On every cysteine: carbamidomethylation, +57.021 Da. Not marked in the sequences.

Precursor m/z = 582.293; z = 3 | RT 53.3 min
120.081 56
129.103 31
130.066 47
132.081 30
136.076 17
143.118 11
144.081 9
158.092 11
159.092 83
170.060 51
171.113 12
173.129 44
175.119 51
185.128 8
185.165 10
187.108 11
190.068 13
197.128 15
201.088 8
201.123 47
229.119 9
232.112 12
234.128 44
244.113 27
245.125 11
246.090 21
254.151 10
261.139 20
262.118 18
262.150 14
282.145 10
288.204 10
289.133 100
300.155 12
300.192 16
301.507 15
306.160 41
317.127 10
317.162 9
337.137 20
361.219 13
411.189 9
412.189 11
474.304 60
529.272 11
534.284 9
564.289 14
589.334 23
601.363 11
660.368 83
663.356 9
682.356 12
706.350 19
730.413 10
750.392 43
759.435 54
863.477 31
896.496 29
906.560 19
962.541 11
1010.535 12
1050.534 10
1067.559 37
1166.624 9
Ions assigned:
ion	m/z
y1 +R	175.119
y2 +S	262.150
y3 +V	361.219
y4 +L	474.304
y5 +D	589.334
y6 +A	660.368
y7 +V	759.435
y8 +H	896.496
y9 +N	1010.535
y10 +G	1067.559
y10^2+	534.284
y11 +V	1166.624
y14^2+ +GGM	706.350
y1-NH3	158.092
y2-NH3	245.125
y10-NH3	1050.534
a2	306.160
internal-VA-CO	143.118
internal-VA	171.113
internal-VS	187.108
internal-DL-CO	201.123
internal-DL	229.119
internal-GGM	246.090
internal-FGG	262.118
internal-ADL	300.155
internal-LVS	300.192
F immonium	120.081
W immonium	159.092
Peptide: WFGGMVGNHVADLVSR 99%
PTMs: none; Chemical formula: C78H117N23O21S; Calculated monoisotopic mass: 1743.8515 Da; Matched intensity: 51%; Backbone bonds with an ion: 12 of 15; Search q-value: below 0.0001; Protein: TIGR03842 family LLM class F420-dependent oxidoreductase (OGH68_30790, A0ABY6IHN0); Organism: Streptomyces peucetius; Neutral mass: 1743.857 Da; Residues the ladder does not order: W1-F2, G3-M5

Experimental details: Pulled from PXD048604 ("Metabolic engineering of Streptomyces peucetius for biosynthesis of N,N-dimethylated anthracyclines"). The specimen is from Streptomyces peucetius subsp. caesius. Protease: trypsin. Instrument used: Q Exactive HF. Fragmentation used: HCD.